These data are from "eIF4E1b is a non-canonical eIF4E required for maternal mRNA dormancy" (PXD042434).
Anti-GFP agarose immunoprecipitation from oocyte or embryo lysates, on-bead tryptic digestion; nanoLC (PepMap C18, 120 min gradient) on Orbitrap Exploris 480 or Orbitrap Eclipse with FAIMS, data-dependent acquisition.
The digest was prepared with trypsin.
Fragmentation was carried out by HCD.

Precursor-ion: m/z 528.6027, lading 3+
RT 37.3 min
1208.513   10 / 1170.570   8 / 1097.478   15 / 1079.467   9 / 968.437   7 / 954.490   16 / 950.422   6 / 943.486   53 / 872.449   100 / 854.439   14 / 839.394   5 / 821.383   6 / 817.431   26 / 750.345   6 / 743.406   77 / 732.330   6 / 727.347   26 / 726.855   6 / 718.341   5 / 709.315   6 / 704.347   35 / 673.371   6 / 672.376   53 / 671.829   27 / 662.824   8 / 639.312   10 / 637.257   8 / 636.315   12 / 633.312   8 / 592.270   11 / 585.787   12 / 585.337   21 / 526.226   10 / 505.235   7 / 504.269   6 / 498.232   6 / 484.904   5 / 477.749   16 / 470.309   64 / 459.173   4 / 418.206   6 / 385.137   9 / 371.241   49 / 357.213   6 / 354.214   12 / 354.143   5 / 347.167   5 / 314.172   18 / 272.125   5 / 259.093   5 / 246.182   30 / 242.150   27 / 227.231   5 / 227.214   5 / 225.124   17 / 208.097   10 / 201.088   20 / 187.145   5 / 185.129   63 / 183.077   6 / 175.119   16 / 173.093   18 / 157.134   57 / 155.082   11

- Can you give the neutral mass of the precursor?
  The m/z less the proton mass (1.00728), all multiplied by 3, is 1582.786 Da.

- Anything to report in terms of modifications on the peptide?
  None.

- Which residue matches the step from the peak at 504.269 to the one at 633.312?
  Observed difference: 129.043. Matching residue: glutamate (E). Residue mass: 129.043.

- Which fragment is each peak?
  246.182 [y2 +VK], 504.269 [y4 +EE], 633.312 [y5 +E], 704.347 [y6 +A], 817.431 [y7 +L], 954.490 [y8 +H], 477.749 [y8++], 1170.570 [y10 +SE], 585.787 [y10++], 636.315 [y11++ +T], 671.829 [y12++ +A], 242.150 [b2 +LQ], 357.213 [y3-H2O], 662.824 [y12-H2O++], 726.855 [y13-H2O++], 727.347 [y13-NH3++], 225.124 [b2-NH3], 750.345 [b7-NH3], 314.172 [int LAE], 354.143 [int SEH], 459.173 [int AEEE]

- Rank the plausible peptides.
  1. LQATSEHLAEEEVK (99%)

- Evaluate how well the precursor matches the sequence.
  The error is +1.5 ppm relative to the theoretical m/z of 528.6019.

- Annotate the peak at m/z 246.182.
  It is y2 at m/z 246.182: the last 2 residues (VK), charge 1+.